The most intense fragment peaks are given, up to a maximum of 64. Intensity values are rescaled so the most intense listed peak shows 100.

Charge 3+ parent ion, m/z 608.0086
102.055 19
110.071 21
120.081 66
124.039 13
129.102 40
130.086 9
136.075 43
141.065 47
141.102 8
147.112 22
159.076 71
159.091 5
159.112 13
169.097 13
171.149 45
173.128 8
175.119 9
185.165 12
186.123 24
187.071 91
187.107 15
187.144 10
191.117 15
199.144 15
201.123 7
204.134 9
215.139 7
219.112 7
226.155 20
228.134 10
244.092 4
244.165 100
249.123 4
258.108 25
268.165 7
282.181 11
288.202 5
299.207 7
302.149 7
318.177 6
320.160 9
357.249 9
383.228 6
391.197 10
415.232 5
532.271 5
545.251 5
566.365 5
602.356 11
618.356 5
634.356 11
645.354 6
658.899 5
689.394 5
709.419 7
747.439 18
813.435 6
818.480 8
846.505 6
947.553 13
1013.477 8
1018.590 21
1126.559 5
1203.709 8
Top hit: GEAFTLK(+57.02)ATVLNYLPK
ID confidence: fairly high, 90%
Modified residues: carbamidomethylation on K7
Calculated monoisotopic mass: 1821.0036 Da
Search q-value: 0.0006
Residues the ladder does not order: G1-E2, N12-Y13
Labelled peaks: 147.112 y1 +K, 244.165 y2 +P, 357.249 y3 +L, 634.356 y5 +NY, 747.439 y6 +L, 846.505 y7 +V, 947.553 y8 +T, 1018.590 y9 +A, 1203.709 y10 +K(+57.02), 602.356 y10 2+, 658.899 y11 2+ +L, 709.419 y12 2+ +T, 818.480 y14 2+ +AF, 187.071 b2 +GE, 258.108 b3 +A, 129.102 y1-H2O, 130.086 y1-NH3, 226.155 y2-H2O, 159.076 a2, 173.128 internal TV-CO, 187.144 internal TL-CO, 191.117 internal AF-CO, 201.123 internal TV, 215.139 internal TL, 219.112 internal AF, 228.134 internal LN, 249.123 internal FT, 299.207 internal LK(+57.02), 302.149 internal AFT-H2O, 320.160 internal AFT, 391.197 internal LNY, 102.055 immonium E, 120.081 immonium F, 136.075 immonium Y

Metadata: Species listed for the study: Homo sapiens and Mycobacterium tuberculosis H37Rv. The sample: material: exhaled breath condensate; extract: total protein, trypsin digest. Enzyme used for proteolysis: trypsin. Instrument: Q Exactive HF-X.